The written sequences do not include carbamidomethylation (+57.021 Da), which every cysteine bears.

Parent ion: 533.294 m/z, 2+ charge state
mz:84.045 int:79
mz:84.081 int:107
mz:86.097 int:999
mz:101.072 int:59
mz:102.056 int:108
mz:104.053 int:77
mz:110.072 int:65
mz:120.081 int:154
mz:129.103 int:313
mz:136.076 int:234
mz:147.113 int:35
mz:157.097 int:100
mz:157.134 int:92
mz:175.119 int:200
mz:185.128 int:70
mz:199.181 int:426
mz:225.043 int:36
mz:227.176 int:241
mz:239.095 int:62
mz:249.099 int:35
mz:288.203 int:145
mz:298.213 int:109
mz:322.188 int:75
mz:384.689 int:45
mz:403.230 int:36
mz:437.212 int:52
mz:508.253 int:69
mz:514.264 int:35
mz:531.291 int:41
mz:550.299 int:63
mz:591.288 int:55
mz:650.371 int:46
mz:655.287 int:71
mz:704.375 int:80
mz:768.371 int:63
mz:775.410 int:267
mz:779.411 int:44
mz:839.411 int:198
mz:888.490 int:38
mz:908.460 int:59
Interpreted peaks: 175.119 (y1+), 322.188 (y2+), 508.253 (y4+), 655.287 (y5+), 768.371 (y6+), 384.689 (y6++), 839.411 (y7+), 227.176 (b2+), 298.213 (b3+), 591.288 (y5-CH4SO+), 704.375 (y6-CH4SO+), 775.410 (y7-CH4SO+), 888.490 (y8-CH4SO+), 199.181 (a2+), 157.134 (internal LA-CO), 185.128 (internal LA), 84.045 (Imm-E-H2O), 86.097 (Imm-L/I), 102.056 (Imm-E), 104.053 (Imm-M), 120.081 (Imm-F)
Leading candidate: ILALM(+15.99)GEFR
ID confidence: secure, 99%
Lower-ranked matches: none in contention
Chemical formula: C48H80N12O13S
Backbone bonds with an ion: 6 of 8
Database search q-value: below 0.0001
From protein: Aromatic-amino-acid aminotransferase (tyrB, P95468)
Organism: Paracoccus denitrificans
Observed mass: 1064.573 Da
Order not shown by the fragments: G6-E7

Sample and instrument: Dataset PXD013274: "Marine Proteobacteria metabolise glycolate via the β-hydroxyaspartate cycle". The material is from Paracoccus denitrificans PD1222. The peptides come from proteins digested with trypsin. The spectra were recorded on Q Exactive.